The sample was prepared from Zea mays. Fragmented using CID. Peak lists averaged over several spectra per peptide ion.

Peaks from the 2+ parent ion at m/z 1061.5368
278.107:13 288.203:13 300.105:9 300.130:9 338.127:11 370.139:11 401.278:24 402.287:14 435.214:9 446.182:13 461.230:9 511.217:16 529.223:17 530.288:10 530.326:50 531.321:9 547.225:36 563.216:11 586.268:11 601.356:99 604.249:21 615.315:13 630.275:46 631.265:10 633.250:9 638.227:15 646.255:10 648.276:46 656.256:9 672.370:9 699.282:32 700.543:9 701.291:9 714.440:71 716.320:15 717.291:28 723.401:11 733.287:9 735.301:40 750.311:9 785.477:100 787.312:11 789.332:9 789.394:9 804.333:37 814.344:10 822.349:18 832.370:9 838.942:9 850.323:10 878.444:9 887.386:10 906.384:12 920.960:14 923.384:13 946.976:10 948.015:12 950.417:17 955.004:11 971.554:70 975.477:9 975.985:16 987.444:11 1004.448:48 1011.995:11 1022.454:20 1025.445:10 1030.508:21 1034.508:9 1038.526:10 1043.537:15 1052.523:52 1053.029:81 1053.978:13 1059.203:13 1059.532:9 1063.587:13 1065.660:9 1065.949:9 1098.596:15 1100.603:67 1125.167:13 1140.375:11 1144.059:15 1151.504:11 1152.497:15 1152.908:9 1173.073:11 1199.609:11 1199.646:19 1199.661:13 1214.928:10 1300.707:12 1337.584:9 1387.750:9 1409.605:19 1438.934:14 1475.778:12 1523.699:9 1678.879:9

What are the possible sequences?
TAGTDTTSSTVEWALAELIR [99%]

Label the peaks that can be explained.
y2 at 288.203; y3 at 401.278; y3 iso1 at 402.287; b5 at 446.182; b6-H2O at 529.223; y4 at 530.326; y4 iso1 at 531.321; b6 at 547.225; y5 at 601.356; b7-H2O at 630.275; b7 at 648.276; y6 at 714.440; b8-H2O at 717.291; b8 at 735.301; y7 at 785.477; b9-H2O at 804.333; b9 at 822.349; y15(2+) at 838.942; b10 at 923.384; y17(2+) at 946.976; y8 at 971.554; y18(2+) at 975.477; y18(2+) iso1 at 975.985; b11-H2O at 1004.448; b11 at 1022.454; precursor-H2O(2+) at 1052.523; precursor-NH3(2+) at 1053.029; y9 at 1100.603; b12 at 1151.504; b12 iso1 at 1152.497; y10 at 1199.661; y11 at 1300.707; b13 at 1337.584; y12 at 1387.750

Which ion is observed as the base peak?
m/z 785.477 is assigned as y7, that is, the last 7 residues (ALAELIR), charge 1+.

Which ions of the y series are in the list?
y2, y3, y4, y5, y6, y7, y8, y9, y10, y11, y12, y15, y17 and y18.

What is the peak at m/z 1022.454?
m/z 1022.454 is b11: the first 11 residues (TAGTDTTSSTV), charge 1+.